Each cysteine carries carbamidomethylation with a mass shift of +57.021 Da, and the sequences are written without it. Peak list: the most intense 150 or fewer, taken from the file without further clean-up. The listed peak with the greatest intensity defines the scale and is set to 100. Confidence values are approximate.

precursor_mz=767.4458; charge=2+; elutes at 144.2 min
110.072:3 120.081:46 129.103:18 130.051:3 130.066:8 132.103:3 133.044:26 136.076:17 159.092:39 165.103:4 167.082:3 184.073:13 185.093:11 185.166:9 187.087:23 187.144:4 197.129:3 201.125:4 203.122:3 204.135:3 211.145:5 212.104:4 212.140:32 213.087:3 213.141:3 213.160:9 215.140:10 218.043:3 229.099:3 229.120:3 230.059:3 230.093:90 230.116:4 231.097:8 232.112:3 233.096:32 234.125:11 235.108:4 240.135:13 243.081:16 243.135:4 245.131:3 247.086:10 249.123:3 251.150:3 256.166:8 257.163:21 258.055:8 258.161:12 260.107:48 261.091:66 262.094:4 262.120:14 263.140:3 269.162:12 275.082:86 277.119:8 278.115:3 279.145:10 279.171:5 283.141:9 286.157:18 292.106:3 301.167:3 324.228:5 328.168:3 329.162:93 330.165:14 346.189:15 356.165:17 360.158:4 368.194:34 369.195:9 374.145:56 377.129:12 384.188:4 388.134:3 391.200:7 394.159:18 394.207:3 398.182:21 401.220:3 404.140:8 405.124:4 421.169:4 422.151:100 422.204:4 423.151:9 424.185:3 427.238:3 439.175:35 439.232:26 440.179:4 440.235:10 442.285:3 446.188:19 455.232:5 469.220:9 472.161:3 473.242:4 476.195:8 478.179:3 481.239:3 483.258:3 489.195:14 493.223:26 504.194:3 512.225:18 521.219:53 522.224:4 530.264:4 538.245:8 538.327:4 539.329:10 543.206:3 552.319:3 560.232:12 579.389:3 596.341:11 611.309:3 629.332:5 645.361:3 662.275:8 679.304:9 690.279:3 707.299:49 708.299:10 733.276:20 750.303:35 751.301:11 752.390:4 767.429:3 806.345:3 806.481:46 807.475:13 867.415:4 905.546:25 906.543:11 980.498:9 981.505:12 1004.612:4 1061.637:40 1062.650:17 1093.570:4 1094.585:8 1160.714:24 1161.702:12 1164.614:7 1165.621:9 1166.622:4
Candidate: EMIVGVVPILVDHL (confidence 99%)
Explained intensity: 17%
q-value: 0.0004
Species: Nematostella vectensis
Cleavage: one end was not made by the enzyme
Order not shown by the fragments: E1-M2, P8-I9
Peak identities:
110.072 imm H
132.103 y1
233.096 a2
243.081 b2-H2O
251.150 y2-H2O
261.091 b2
262.094 b2 iso1
269.162 y2
356.165 b3-H2O
384.188 y3
455.232 b4-H2O
473.242 b4
483.258 y4
530.264 b5
596.341 y5
629.332 b6
806.481 y7
905.546 y8
906.543 y8 iso1
1004.612 y9
1061.637 y10
1160.714 y11

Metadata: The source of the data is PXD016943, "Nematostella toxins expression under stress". Organism(s): Nematostella vectensis. Sample conditions: material: whole polyps (3 females pooled); strain: North Carolina population; treatment: control (20 °C, normal conditions). Digestion enzyme: trypsin. The measurements used Q Exactive as the mass spectrometer and HCD for fragmentation.